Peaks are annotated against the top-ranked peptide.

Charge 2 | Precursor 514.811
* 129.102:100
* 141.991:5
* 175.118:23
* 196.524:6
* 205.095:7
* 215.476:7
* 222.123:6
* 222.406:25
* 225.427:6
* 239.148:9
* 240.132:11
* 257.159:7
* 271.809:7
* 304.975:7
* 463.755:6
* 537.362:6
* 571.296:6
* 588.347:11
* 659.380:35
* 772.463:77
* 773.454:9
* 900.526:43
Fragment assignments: 175.118 y(1) +R, 772.463 y(6), 900.526 y(7) +Q, 257.159 b(2) +KQ, 239.148 b(2)-H2O, 240.132 b(2)-NH3
Rank 1: KQVQKLER, 90%
Calculated mass: 1027.6138 Da
Matched intensity: 40%
Bond coverage: 3 of 7
Organism: Mus musculus
Precursor neutral mass: 1027.607 Da

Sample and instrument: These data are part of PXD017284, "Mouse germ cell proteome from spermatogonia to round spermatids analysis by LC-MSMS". This sample is of Mus musculus origin. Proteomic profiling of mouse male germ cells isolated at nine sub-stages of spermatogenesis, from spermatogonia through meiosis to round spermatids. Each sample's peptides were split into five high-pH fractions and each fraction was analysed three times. The sample: material: male germ cells; fraction: fraction 5. Proteins were digested with trypsin. Acquisition details: instrument Q Exactive HF, fragmentation HCD.